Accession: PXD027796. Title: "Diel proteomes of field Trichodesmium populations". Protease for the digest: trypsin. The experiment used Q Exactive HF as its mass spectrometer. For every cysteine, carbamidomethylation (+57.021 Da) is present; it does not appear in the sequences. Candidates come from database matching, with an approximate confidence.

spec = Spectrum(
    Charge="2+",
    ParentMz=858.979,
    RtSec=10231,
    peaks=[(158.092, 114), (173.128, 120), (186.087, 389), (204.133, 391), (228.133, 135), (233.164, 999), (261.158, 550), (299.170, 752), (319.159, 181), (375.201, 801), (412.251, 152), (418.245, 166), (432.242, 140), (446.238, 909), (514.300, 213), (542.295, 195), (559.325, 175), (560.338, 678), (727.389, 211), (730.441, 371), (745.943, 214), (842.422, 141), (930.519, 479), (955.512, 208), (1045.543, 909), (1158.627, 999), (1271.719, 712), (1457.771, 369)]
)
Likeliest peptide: FLNALIDAEGIKLDGK [0.99]
Mods: none; Chemical formula: C78H129N19O24; Bond coverage: 11 of 15; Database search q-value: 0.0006; Measured neutral mass: 1715.943 Da
Interpreted peaks: y11 = 1158.627, a2 = 233.164, y10 = 1045.543, b4 = 446.238, b3 = 375.201, int. LNA = 299.170, y12 = 1271.719, y5 = 560.338, b2 = 261.158, y9 = 930.519, y2 = 204.133, int. NA = 186.087, y7 = 730.441, b5-NH3 = 542.295, y3 = 319.159, b5 = 559.325, a4 = 418.245, int. LNAL = 412.251, y4 = 432.242, int. LN = 228.133, int. NA-CO = 158.092